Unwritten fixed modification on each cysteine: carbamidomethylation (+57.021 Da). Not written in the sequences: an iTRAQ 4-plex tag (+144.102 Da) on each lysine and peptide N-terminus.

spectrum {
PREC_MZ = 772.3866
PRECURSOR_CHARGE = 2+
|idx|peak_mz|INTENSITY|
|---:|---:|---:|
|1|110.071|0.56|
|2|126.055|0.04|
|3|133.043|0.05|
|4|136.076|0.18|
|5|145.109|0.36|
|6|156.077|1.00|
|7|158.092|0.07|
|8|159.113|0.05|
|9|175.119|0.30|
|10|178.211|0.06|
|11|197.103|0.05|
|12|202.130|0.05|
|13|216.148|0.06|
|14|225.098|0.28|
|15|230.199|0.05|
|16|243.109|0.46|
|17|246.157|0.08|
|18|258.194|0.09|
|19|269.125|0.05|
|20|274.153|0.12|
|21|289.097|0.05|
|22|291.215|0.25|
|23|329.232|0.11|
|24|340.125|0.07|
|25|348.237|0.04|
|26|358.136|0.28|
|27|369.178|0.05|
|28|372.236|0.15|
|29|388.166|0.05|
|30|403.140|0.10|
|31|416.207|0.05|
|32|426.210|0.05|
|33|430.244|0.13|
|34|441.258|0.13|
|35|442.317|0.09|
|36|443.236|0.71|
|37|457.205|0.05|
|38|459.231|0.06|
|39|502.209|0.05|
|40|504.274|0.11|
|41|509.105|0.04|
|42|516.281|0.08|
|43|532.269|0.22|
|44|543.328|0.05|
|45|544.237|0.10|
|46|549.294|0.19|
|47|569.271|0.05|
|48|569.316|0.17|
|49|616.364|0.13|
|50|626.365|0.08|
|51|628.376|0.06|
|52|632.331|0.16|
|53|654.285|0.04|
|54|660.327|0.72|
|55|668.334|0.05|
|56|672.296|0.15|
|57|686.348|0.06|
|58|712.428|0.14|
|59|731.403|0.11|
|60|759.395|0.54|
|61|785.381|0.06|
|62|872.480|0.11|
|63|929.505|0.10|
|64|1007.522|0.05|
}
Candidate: LNCQVIGASVDSH (99%)
Chemical formula: C61[13C]3H106N19[15N]O22S
Calculated monoisotopic mass: 1542.7582 Da
Mass error: +0.3 ppm
Intensity explained: 61%
Cleavages seen: 12 of 12
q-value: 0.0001
Protein match: Peroxiredoxin-1 (Prdx1, P35700)
Protein positions: 69-81
Specificity: one end was not made by the enzyme
Ions assigned: 110.071 = immonium H, 133.043 = immonium C(cam), 145.109 = intact tag, 156.077 = y1+, 225.098 = y2-H2O+, 230.199 = a1+, 243.109 = y2+, 258.194 = b1+, 289.097 = CQ internal, 340.125 = y3-H2O+, 358.136 = y3+, 372.236 = b2+, 388.166 = CQV internal, 403.140 = NCQ internal, 457.205 = y4+, 502.209 = NCQV internal, 504.274 = a3+, 532.269 = b3+, 544.237 = y5+, 632.331 = a4+, 654.285 = y7-H2O+, 660.327 = b4+, 672.296 = y7+, 731.403 = a5+, 759.395 = b5+, 785.381 = y8+, 872.480 = b6+, 929.505 = b7+

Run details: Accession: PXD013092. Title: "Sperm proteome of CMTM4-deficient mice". Source organism: Mus musculus. Recorded for this sample: material: sperm; itraq mix: Cmtm4 knockout and wild type. The digestion used trypsin. Instrument = Q Exactive.